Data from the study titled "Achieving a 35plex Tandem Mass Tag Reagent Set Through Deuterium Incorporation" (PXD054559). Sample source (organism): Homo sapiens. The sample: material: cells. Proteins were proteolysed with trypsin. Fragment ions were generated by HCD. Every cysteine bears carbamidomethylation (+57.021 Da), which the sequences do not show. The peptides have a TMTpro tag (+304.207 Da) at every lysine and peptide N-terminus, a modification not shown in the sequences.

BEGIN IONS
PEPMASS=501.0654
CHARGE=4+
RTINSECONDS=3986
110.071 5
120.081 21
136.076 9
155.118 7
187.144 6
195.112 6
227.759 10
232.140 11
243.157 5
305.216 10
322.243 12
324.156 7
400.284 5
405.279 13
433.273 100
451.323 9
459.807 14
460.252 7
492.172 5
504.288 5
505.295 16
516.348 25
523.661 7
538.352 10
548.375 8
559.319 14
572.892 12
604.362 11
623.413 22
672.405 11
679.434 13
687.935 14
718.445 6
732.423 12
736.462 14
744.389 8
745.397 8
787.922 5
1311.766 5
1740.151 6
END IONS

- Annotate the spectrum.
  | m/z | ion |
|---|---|
| 451.323 | y1 |
| 548.375 | y2 |
| 459.807 | y5 2+ |
| 516.348 | y6 2+ |
| 572.892 | y7 2+ |
| 623.413 | y8 2+ |
| 687.935 | y9 2+ |
| 736.462 | y10 2+ |
| 523.661 | y11 3+ |
| 433.273 | b1 |
| 405.279 | a1 |
| 195.112 | PP internal |
| 324.156 | PPE internal |
| 305.216 | whole tag |

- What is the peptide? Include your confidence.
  {"QPPETLLTLRPK": "99%"}

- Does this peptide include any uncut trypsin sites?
  Missed sites: 0.